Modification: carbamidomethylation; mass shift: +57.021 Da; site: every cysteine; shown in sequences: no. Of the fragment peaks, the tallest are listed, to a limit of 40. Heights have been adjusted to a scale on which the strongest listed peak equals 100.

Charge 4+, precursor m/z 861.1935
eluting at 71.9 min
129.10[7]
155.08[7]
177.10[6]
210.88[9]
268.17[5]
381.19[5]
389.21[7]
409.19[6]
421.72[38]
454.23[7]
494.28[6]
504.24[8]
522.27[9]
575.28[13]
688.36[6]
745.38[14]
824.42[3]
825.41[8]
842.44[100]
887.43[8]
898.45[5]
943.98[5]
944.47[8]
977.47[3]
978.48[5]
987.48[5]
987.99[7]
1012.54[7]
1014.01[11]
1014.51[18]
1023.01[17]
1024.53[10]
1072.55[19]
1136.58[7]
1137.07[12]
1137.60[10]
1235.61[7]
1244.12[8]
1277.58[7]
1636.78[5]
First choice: GFGFIKPDDGGADIFVHISAVQASGLPGLADNQK
Estimated probability: 99%
Molecular formula: C155H237N41O48 | Calculated monoisotopic mass: 3440.7365 Da | Mass error: +2.4 ppm | Bond coverage: 17 of 33 | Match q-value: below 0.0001 | Protein match: Cold-shock family protein (BruAb1_1506, Q57C00) | Taxon: Brucella abortus
Ions assigned: y8 842.44, y8²⁺ 421.72, b21²⁺ 1072.55, b20-NH3²⁺ 1014.51, b20²⁺ 1023.01, y7 745.38, y5 575.28, b22²⁺ iso1 1137.07, b20-H2O²⁺ 1014.01, b5 522.27, y4 504.24, b18²⁺ iso1 944.47, b25²⁺ 1244.12, y8-NH3 825.41, b17²⁺ 887.43, internal-PGLAD 454.23, b25-NH3²⁺ 1235.61, internal-PG 155.08, y1-H2O 129.10, y3 389.21, y10 1012.54, b22²⁺ 1136.58, b13 1277.58, b4 409.19, a5 494.28, a2 177.10, y6 688.36, a4 381.19, b19-H2O²⁺ 978.48, b18²⁺ 943.98, internal-GLP 268.17, b9 977.47, y8-H2O 824.42

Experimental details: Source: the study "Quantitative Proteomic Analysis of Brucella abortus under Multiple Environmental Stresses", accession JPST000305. organism=Brucella abortus. Experimental condition: strain: 104-M; material: cells. The protease used was trypsin. The measurements were made on Q Exactive.